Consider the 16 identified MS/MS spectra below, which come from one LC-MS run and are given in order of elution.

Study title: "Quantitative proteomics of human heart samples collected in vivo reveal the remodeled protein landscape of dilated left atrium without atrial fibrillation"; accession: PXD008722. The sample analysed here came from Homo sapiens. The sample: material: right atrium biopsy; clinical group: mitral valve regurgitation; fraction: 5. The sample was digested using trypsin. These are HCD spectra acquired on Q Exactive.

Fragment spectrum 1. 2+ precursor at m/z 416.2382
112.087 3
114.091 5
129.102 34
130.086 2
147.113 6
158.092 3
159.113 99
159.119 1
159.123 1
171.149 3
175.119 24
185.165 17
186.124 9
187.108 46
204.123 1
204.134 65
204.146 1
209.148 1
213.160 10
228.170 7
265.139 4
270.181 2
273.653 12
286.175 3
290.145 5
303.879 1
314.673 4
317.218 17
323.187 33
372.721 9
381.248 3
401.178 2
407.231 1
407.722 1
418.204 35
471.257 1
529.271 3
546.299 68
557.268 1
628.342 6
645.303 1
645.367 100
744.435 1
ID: SVVKQDR
Confidence in the match: 99%
PTMs: none | Elemental formula: C34H62N12O12 | From protein: [Pyruvate dehydrogenase [acetyl-transferring]]-phosphatase 1, mitochondrial (PDP1, Q9P0J1) | Organism: Homo sapiens | Residues the ladder does not order: none
Fragment matches:
175.119	y1
290.145	y2
418.204	y3
546.299	y4
273.653	y4^2
645.367	y5
323.187	y5^2
744.435	y6
372.721	y6^2
187.108	b2
286.175	b3
158.092	y1-NH3
401.178	y3-NH3
529.271	y4-NH3
265.139	y4-NH3^2
628.342	y5-NH3
314.673	y5-NH3^2
159.113	a2
407.231	parent-H2O^2
407.722	parent-NH3^2
228.170	VK internal
471.257	VKQD internal
112.087	Imm-R-NH3

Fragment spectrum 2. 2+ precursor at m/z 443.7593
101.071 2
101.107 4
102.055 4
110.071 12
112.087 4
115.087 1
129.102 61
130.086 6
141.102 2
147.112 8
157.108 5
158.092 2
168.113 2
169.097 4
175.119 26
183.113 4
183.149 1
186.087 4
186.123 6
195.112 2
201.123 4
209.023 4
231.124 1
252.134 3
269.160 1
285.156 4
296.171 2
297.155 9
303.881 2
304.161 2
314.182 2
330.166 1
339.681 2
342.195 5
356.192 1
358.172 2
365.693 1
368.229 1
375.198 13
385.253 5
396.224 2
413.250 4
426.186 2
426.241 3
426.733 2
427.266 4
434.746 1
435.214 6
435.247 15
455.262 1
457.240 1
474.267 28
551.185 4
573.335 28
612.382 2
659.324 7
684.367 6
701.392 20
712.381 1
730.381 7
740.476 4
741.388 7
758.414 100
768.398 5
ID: KGQVVAER
Confidence in the match: 99%
PTMs: none | Elemental formula: C37H67N13O12 | From protein: Isoform 5 of Coronin-6 (CORO6, Q6QEF8-5) | Organism: Homo sapiens | Residues the ladder does not order: none
Fragment matches:
175.119	y1
304.161	y2
375.198	y3
474.267	y4
573.335	y5
701.392	y6
758.414	y7
186.123	b2
314.182	b3
413.250	b4
157.108	y1-H2O
158.092	y1-NH3
358.172	y3-NH3
457.240	y4-NH3
684.367	y6-NH3
342.195	y6-H2O^2
741.388	y7-NH3
168.113	b2-H2O
169.097	b2-NH3
296.171	b3-H2O
297.155	b3-NH3
396.224	b4-NH3
101.107	a1
385.253	a4
435.247	parent-NH3^2
186.087	GQ internal
285.156	GQV internal
101.071	Imm-Q
102.055	Imm-E
112.087	Imm-R-NH3

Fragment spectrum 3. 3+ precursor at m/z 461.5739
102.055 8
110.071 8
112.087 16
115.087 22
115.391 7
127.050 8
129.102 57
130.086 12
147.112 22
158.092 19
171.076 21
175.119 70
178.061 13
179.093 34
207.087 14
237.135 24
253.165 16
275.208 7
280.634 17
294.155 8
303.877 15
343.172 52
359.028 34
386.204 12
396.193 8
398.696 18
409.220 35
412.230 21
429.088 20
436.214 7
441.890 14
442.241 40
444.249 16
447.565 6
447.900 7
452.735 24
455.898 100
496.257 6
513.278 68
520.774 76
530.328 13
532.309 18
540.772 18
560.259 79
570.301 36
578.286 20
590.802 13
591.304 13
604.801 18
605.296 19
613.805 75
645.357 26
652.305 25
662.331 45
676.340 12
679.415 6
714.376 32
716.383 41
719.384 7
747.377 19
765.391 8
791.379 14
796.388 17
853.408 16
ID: RADVAGPRPC(+57.02)QR
Confidence in the match: 99%
PTMs: carbamidomethylation on C10 | Elemental formula: C55H95N23O17S | From protein: Smoothelin (SMTN, P53814) | Organism: Homo sapiens | Residues the ladder does not order: P7-R8, P9-C10
Fragment matches:
175.119	y1
560.259	y4
280.634	y4^2
520.774	y9^2
578.286	y10^2
613.805	y11^2
343.172	b3
442.241	b4
513.278	b5
570.301	b6
412.230	b8^2
540.772	b10^2
604.801	b11^2
158.092	y1-NH3
796.388	y6-NH3
398.696	y6-NH3^2
853.408	y7-NH3
605.296	y11-NH3^2
455.898	parent-NH3^3
112.087	Imm-R-NH3

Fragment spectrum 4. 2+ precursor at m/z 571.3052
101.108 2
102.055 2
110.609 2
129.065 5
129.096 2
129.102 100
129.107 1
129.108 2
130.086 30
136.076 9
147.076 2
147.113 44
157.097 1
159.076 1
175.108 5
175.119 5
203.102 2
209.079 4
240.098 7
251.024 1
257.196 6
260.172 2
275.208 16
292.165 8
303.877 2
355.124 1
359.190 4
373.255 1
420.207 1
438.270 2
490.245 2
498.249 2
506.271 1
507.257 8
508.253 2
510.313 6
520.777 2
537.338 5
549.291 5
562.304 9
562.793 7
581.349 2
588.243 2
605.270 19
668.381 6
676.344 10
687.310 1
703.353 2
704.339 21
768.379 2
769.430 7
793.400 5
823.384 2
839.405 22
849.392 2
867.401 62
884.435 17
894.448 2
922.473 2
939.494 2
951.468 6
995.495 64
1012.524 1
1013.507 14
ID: TTMRDVYKK
Confidence in the match: 99%
PTMs: none | Elemental formula: C49H84N14O15S | From protein: Rab GDP dissociation inhibitor beta (GDI2, P50395) | Organism: Homo sapiens | Residues the ladder does not order: M3-R4
Fragment matches:
147.113	y1
275.208	y2
438.270	y3
537.338	y4
520.777	y8^2
203.102	b2
490.245	b4
605.270	b5
704.339	b6
867.401	b7
995.495	b8
498.249	b8^2
129.102	y1-H2O
130.086	y1-NH3
257.196	y2-H2O
922.473	y7-NH3
588.243	b5-NH3
687.310	b6-NH3
849.392	b7-H2O
175.108	a2
676.344	a6
839.405	a7
562.304	parent-H2O^2
562.793	parent-NH3^2
292.165	YK internal
101.108	Imm-K
136.076	Imm-Y

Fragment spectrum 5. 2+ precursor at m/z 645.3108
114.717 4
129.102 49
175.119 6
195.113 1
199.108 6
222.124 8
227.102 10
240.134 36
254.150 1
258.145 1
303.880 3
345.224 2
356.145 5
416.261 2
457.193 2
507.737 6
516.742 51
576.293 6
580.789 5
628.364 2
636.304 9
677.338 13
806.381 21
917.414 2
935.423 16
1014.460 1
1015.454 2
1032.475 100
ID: EKPEETC(+57.02)AAVR
Confidence in the match: 99%
PTMs: carbamidomethylation on C7 | Elemental formula: C52H88N16O20S | From protein: Catenin alpha-3 (CTNNA3, Q9UI47) | Organism: Homo sapiens | Residues the ladder does not order: A9-V10
Fragment matches:
175.119	y1
345.224	y3
416.261	y4
576.293	y5
677.338	y6
806.381	y7
935.423	y8
1032.475	y9
516.742	y9^2
580.789	y10^2
258.145	b2
917.414	y8-H2O
1014.460	y9-H2O
1015.454	y9-NH3
507.737	y9-H2O^2
240.134	b2-H2O
636.304	parent-H2O^2
199.108	PE-CO internal
227.102	PE internal
356.145	PEE internal
457.193	PEET internal

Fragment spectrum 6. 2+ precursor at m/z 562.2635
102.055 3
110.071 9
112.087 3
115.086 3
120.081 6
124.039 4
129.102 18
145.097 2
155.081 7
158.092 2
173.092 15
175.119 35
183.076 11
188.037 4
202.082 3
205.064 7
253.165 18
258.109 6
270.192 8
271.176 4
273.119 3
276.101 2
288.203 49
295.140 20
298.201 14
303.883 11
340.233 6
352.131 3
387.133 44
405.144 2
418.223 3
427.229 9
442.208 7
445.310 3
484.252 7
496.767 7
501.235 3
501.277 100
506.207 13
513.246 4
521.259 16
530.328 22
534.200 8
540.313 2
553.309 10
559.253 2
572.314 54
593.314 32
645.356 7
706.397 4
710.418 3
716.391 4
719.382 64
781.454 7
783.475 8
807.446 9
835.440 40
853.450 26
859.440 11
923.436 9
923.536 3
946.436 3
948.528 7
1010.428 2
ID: EAGM(+15.99)FAPTQR
Confidence in the match: 99%
PTMs: oxidation on M4 | Elemental formula: C47H74N14O16S | From protein: Choline-phosphate cytidylyltransferase A (PCYT1A, P49585) | Organism: Homo sapiens | Residues the ladder does not order: E1-A2, P7-Q9
Fragment matches:
175.119	y1
501.277	y4
572.314	y5
719.382	y6
923.436	y8
258.109	b3
405.144	b4
158.092	y1-NH3
484.252	y4-NH3
859.440	y8-CH4SO
183.076	b2-H2O
387.133	b4-H2O
534.200	b5-H2O
559.253	b6-CH4SO
102.055	a1
173.092	a2
205.064	GM(+15.99) internal
276.101	AGM(+15.99) internal
352.131	GM(+15.99)F internal
112.087	Imm-R-NH3
120.081	Imm-F

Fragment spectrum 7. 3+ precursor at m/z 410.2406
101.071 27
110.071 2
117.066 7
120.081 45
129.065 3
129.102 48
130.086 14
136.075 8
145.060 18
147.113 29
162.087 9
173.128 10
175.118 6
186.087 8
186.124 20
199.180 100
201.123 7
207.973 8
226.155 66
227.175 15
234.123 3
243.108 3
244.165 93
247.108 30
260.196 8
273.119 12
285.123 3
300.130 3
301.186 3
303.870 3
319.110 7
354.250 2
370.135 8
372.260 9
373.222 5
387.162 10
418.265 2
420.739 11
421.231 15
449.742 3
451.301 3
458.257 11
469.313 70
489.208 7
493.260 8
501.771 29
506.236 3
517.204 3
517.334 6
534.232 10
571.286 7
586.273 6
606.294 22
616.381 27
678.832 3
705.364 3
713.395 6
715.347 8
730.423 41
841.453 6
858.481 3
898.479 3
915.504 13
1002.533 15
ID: IISGQNFPKPK
Confidence in the match: 99%
PTMs: none | Elemental formula: C57H93N15O15 | Residues the ladder does not order: none
Fragment matches:
147.113	y1
244.165	y2
372.260	y3
469.313	y4
616.381	y5
730.423	y6
858.481	y7
915.504	y8
458.257	y8^2
1002.533	y9
501.771	y9^2
227.175	b2
129.102	y1-H2O
130.086	y1-NH3
226.155	y2-H2O
354.250	y3-H2O
451.301	y4-H2O
713.395	y6-NH3
841.453	y7-NH3
421.231	y7-NH3^2
898.479	y8-NH3
449.742	y8-NH3^2
493.260	y9-NH3^2
199.180	a2
117.066	SG-CO internal
145.060	SG internal
173.128	IS-CO internal
186.087	GQ internal
201.123	IS internal
243.108	QN internal
273.119	SGQ internal
300.130	GQN internal
373.222	FPK internal
387.162	SGQN internal
101.071	Imm-Q
120.081	Imm-F

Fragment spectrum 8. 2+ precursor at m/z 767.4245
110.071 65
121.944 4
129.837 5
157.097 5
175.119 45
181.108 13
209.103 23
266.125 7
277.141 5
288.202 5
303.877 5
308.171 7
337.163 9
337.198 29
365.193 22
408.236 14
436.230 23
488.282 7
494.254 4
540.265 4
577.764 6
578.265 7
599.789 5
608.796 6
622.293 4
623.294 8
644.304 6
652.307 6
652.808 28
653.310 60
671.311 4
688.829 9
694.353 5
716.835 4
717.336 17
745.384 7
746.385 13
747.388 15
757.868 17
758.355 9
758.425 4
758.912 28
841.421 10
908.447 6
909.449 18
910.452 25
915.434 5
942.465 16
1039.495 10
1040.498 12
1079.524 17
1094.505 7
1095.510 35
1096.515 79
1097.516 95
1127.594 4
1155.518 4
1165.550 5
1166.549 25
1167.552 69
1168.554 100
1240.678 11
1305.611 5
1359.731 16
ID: HRLVLHNVGFADR
Confidence in the match: 90%
PTMs: none | Elemental formula: C68H108N24O17 | From protein: Obscurin (OBSCN, Q5VST9) | Organism: Homo sapiens | Residues the ladder does not order: H1-R2, V4-L5, H6-D12
Fragment matches:
175.119	y1
915.434	y8
1127.594	y10
1240.678	y11
1359.731	b12
277.141	b2-NH3
758.912	parent-NH3^2
110.071	Imm-H

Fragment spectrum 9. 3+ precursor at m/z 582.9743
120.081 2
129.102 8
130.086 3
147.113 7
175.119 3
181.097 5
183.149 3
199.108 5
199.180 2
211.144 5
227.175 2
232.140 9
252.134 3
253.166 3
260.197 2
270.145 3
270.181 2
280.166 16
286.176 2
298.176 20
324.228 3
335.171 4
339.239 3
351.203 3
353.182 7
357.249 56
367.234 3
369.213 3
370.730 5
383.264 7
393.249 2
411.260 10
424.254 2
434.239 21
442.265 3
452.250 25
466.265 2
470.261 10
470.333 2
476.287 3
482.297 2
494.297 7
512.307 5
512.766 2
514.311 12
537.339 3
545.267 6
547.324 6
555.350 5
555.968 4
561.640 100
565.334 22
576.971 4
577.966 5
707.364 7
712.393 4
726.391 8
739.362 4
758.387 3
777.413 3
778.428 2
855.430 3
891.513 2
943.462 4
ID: LRLSNRPAFM(+15.99)PSEGR
Confidence in the match: 90%
PTMs: oxidation on M10 | Elemental formula: C74H123N25O22S | From protein: Alpha-actinin-1 (ACTN1, P12814) | Organism: Homo sapiens | Residues the ladder does not order: L1-R2, L3-R6, P7-M10, P11-S12
Fragment matches:
175.119	y1
232.140	y2
181.097	y3^2
545.267	y5
739.362	y13^2
370.730	b6^2
758.387	b13^2
943.462	y9-CH4SO
707.364	y13-CH4SO^2
253.166	b2-NH3
891.513	b8-NH3
561.640	parent-CH4SO^3
576.971	parent-H2O^3
120.081	Imm-F

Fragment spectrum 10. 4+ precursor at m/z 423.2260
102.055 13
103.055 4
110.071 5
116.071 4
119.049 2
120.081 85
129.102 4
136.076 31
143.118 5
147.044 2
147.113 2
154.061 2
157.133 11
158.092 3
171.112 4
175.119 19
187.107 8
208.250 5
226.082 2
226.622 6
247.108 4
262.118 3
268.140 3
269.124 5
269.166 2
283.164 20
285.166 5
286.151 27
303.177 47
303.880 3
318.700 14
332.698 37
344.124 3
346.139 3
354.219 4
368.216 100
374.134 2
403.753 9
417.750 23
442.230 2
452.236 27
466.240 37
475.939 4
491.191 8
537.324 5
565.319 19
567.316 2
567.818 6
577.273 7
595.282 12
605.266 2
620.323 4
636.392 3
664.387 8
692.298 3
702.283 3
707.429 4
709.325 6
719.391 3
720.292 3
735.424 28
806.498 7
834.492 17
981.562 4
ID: SRAHLVAVFNEYQR
Confidence in the match: 99%
PTMs: none | Elemental formula: C75H116N24O21 | From protein: Annexin A11 (ANXA11, P50995) | Organism: Homo sapiens | Residues the ladder does not order: S1-A3
Fragment matches:
175.119	y1
303.177	y2
466.240	y3
595.282	y4
709.325	y5
158.092	b3^2
452.236	b4
226.622	b4^2
565.319	b5
283.164	b5^2
664.387	b6
332.698	b6^2
735.424	b7
368.216	b7^2
834.492	b8
417.750	b8^2
981.562	b9
285.166	y2-H2O
286.151	y2-NH3
577.273	y4-H2O
692.298	y5-NH3
537.324	a5
636.392	a6
707.429	a7
806.498	a8
143.118	VA-CO internal
171.112	VA internal
262.118	FN internal
102.055	Imm-E
110.071	Imm-H
120.081	Imm-F
136.076	Imm-Y

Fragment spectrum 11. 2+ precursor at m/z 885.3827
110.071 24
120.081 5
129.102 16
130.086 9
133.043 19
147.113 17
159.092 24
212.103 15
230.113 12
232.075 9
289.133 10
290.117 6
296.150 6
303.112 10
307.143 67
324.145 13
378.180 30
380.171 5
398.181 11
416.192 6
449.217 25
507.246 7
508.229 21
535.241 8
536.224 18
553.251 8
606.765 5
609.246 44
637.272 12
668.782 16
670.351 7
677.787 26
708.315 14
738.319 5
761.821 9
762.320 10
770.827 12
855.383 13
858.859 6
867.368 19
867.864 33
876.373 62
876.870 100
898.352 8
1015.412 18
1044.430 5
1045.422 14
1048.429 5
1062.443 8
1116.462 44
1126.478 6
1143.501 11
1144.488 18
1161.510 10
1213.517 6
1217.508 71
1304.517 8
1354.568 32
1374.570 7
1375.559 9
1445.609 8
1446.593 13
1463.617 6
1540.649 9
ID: QTWHTTC(+57.02)FVC(+57.02)AAC(+57.02)K
Confidence in the match: 99%
PTMs: carbamidomethylation on C7, carbamidomethylation on C10 and carbamidomethylation on C13 | Elemental formula: C75H112N22O22S3 | From protein: LIM domain-binding protein 3 (LDB3, O75112) | Organism: Homo sapiens | Residues the ladder does not order: Q1-T2
Fragment matches:
147.113	y1
307.143	y2
378.180	y3
449.217	y4
609.246	y5
708.315	y6
855.383	y7
1015.412	y8
1116.462	y9
1217.508	y10
1354.568	y11
677.787	y11^2
1540.649	y12
770.827	y12^2
230.113	b2
416.192	b3
553.251	b4
1062.443	b8
1161.510	b9
1463.617	b12
129.102	y1-H2O
130.086	y1-NH3
289.133	y2-H2O
290.117	y2-NH3
668.782	y11-H2O^2
761.821	y12-H2O^2
762.320	y12-NH3^2
212.103	b2-H2O
398.181	b3-H2O
535.241	b4-H2O
536.224	b4-NH3
637.272	b5-NH3
738.319	b6-NH3
898.352	b7-NH3
1044.430	b8-H2O
1045.422	b8-NH3
1143.501	b9-H2O
1144.488	b9-NH3
1304.517	b10-NH3
1374.570	b11-H2O
1375.559	b11-NH3
1445.609	b12-H2O
1446.593	b12-NH3
876.373	parent-H2O^2
876.870	parent-NH3^2
232.075	C(+57.02)A internal
296.150	WH-CO internal
303.112	C(+57.02)AA internal
324.145	WH internal
110.071	Imm-H
120.081	Imm-F
133.043	Imm-C(cam)
159.092	Imm-W

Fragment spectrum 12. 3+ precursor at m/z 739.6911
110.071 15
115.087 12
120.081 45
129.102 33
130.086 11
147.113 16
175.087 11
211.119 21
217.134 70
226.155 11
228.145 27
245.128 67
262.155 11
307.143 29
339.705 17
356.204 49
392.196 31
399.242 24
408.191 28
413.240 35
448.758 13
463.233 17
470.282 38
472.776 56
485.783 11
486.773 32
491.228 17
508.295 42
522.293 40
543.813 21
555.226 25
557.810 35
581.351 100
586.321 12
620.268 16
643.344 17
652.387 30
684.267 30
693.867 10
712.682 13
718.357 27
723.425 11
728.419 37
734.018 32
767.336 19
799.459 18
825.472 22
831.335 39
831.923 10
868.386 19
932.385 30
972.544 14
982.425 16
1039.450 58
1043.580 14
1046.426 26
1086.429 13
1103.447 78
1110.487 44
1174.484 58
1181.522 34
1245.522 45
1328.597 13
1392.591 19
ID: ARQPKPFFAAGNTFEM(+15.99)TC(+57.02)K
Confidence in the match: 99%
PTMs: oxidation on M16 and carbamidomethylation on C18 | Elemental formula: C98H149N27O28S2 | From protein: Prostaglandin F2 receptor negative regulator (PTGFRN, Q9P2B2) | Organism: Homo sapiens | Residues the ladder does not order: A1-R2, P4-K5
Fragment matches:
147.113	y1
307.143	y2
408.191	y3
555.226	y4
684.267	y5
831.335	y6
932.385	y7
1046.426	y8
1103.447	y9
1174.484	y10
1245.522	y11
1392.591	y12
228.145	b2
356.204	b3
581.351	b5
339.705	b6^2
825.472	b7
413.240	b7^2
972.544	b8
486.773	b8^2
1043.580	b9
522.293	b9^2
557.810	b10^2
586.321	b11^2
643.344	b12^2
693.867	b13^2
831.923	b15^2
129.102	y1-H2O
130.086	y1-NH3
491.228	y4-CH4SO
620.268	y5-CH4SO
767.336	y6-CH4SO
868.386	y7-CH4SO
982.425	y8-CH4SO
1039.450	y9-CH4SO
1086.429	y9-NH3
1110.487	y10-CH4SO
1181.522	y11-CH4SO
1328.597	y12-CH4SO
211.119	b2-NH3
718.357	parent-CH4SO^3
734.018	parent-NH3^3
217.134	PF-CO internal
226.155	PK internal
245.128	PF internal
392.196	PFF internal
463.233	PFFA internal
120.081	Imm-F

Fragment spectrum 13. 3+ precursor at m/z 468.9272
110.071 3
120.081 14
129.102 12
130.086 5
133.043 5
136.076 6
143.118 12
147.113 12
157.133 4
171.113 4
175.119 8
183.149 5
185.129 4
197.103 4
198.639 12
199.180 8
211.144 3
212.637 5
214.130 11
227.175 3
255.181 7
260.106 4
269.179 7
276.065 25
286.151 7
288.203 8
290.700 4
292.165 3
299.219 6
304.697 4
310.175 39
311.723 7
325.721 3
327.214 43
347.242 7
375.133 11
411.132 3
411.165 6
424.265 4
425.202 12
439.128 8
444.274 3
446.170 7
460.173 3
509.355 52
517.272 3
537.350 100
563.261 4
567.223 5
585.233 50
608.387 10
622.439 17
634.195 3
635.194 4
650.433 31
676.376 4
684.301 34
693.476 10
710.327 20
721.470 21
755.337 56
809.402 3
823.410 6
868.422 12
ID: GRLPLLAVC(+57.02)DYK
Confidence in the match: 99%
PTMs: carbamidomethylation on C9 | Elemental formula: C63H105N17O17S | From protein: Plectin (PLEC, Q15149) | Organism: Homo sapiens | Residues the ladder does not order: G1-R2
Fragment matches:
147.113	y1
310.175	y2
425.202	y3
585.233	y4
684.301	y5
755.337	y6
868.422	y7
214.130	b2
327.214	b3
424.265	b4
212.637	b4^2
537.350	b5
269.179	b5^2
650.433	b6
325.721	b6^2
721.470	b7
129.102	y1-H2O
130.086	y1-NH3
292.165	y2-H2O
567.223	y4-H2O
197.103	b2-NH3
299.219	a3
509.355	a5
622.439	a6
693.476	a7
143.118	AV-CO internal
157.133	LA-CO internal
171.113	AV internal
183.149	LP-CO internal
185.129	LA internal
199.180	LL-CO internal
211.144	LP internal
227.175	LL internal
260.106	VC(+57.02) internal
276.065	C(+57.02)D internal
375.133	VC(+57.02)D internal
439.128	C(+57.02)DY internal
446.170	AVC(+57.02)D internal
133.043	Imm-C(cam)
136.076	Imm-Y

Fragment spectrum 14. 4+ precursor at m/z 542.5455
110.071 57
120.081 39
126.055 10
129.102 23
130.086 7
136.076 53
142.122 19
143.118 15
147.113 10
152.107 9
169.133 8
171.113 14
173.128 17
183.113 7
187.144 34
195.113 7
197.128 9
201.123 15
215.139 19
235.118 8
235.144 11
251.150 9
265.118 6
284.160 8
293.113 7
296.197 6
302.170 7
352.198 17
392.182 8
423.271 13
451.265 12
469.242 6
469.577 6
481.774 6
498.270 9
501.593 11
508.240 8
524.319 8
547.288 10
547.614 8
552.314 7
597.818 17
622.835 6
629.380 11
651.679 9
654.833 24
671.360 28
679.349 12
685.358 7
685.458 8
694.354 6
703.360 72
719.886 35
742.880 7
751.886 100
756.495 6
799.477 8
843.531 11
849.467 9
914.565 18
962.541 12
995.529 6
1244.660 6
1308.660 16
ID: LTVTLHPPPTDSTLRPM(+15.99)FK
Confidence in the match: 90%
PTMs: oxidation on M17 | Elemental formula: C98H159N25O28S | From protein: Titin (TTN, Q8WZ42) | Organism: Homo sapiens | Residues the ladder does not order: V3-H6, P9-D11, S12-F18
Fragment matches:
147.113	y1
995.529	y8
498.270	y8^2
1308.660	y11
654.833	y11^2
703.360	y12^2
469.242	y12^3
751.886	y13^2
501.593	y13^3
651.679	y17^3
685.358	y18^3
215.139	b2
129.102	y1-H2O
130.086	y1-NH3
1244.660	y11-CH4SO
622.835	y11-CH4SO^2
671.360	y12-CH4SO^2
694.354	y12-H2O^2
719.886	y13-CH4SO^2
742.880	y13-H2O^2
197.128	b2-H2O
296.197	b3-H2O
187.144	a2
173.128	TV-CO internal
183.113	TV-H2O internal
195.113	PP internal
201.123	TV internal
235.118	HP internal
251.150	LH internal
284.160	TVT-H2O internal
302.170	TVT internal
352.198	TLH internal
451.265	VTLH internal
508.240	PPPTD internal
110.071	Imm-H
120.081	Imm-F
469.577	y12^3 M+1
Likely also present: AVASAAAALVLK [z=2] - b2 171.113, y7 685.458, y8 756.495, y9 843.531, y10 914.565

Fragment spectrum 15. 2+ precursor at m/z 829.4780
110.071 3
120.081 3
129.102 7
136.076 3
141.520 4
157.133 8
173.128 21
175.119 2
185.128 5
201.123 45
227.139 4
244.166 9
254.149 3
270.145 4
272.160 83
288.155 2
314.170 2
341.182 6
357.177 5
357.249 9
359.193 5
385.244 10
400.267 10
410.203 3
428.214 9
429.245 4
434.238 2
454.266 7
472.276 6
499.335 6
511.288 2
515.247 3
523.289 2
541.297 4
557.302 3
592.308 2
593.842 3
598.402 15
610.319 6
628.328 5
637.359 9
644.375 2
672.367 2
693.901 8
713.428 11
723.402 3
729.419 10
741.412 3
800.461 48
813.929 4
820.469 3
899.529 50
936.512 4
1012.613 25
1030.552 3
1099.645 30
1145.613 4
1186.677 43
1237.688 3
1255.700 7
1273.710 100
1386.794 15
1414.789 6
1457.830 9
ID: SLAISSSLVSDVVRPK
Confidence in the match: 99%
PTMs: none | Elemental formula: C72H128N20O24 | From protein: Muscular LMNA-interacting protein (MLIP, Q5VWP3) | Organism: Homo sapiens | Residues the ladder does not order: S1-L2, P15-K16
Fragment matches:
244.166	y2
400.267	y3
499.335	y4
598.402	y5
713.428	y6
800.461	y7
899.529	y8
1012.613	y9
1099.645	y10
1186.677	y11
593.842	y11^2
1273.710	y12
637.359	y12^2
1386.794	y13
693.901	y13^2
1457.830	y14
729.419	y14^2
201.123	b2
272.160	b3
385.244	b4
472.276	b5
1414.789	b14
129.102	y1-H2O
227.139	y2-NH3
1255.700	y12-H2O
254.149	b3-H2O
454.266	b5-H2O
541.297	b6-H2O
628.328	b7-H2O
741.412	b8-H2O
173.128	a2
357.249	a4
820.469	parent-H2O^2
157.133	LA-CO internal
185.128	LA internal
270.145	ISS-H2O internal
288.155	ISS internal
314.170	DVV internal
359.193	AISS internal

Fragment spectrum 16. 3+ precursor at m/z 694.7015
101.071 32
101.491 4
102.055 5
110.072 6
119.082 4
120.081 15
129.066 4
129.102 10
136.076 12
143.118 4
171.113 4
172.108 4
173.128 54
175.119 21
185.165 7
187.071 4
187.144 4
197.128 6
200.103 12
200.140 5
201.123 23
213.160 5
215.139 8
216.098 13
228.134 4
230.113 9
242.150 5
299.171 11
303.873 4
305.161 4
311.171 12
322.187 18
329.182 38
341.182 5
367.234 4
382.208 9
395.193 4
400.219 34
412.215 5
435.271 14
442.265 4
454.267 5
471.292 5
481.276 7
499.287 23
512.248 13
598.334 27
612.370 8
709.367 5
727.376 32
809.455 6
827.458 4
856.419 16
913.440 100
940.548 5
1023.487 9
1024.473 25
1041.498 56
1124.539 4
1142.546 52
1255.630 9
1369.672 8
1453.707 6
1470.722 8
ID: SLQAVITNLTQGEEYLFR
Confidence in the match: 99%
PTMs: none | Elemental formula: C93H148N24O30 | From protein: Titin (TTN, Q8WZ42) | Organism: Homo sapiens | Residues the ladder does not order: S1-L2
Fragment matches:
175.119	y1
322.187	y2
435.271	y3
598.334	y4
727.376	y5
856.419	y6
913.440	y7
1041.498	y8
1142.546	y9
1255.630	y10
1369.672	y11
1470.722	y12
201.123	b2
329.182	b3
400.219	b4
499.287	b5
612.370	b6
827.458	b8
940.548	b9
305.161	y2-NH3
709.367	y5-H2O
1023.487	y8-H2O
1024.473	y8-NH3
512.248	y8-H2O^2
1124.539	y9-H2O
1453.707	y12-NH3
311.171	b3-H2O
382.208	b4-H2O
481.276	b5-H2O
809.455	b8-H2O
173.128	a2
471.292	a5
143.118	AV-CO internal
171.113	AV internal
172.108	QA-CO internal
185.165	VI-CO internal
187.071	GE internal
187.144	IT-CO internal
197.128	IT-H2O internal
200.103	QA internal
200.140	NL-CO internal
213.160	VI internal
215.139	IT internal
216.098	TN internal
228.134	NL internal
230.113	TQ internal
242.150	LQ internal
299.171	QAV internal
442.265	ITNL internal
101.071	Imm-Q
102.055	Imm-E
120.081	Imm-F
136.076	Imm-Y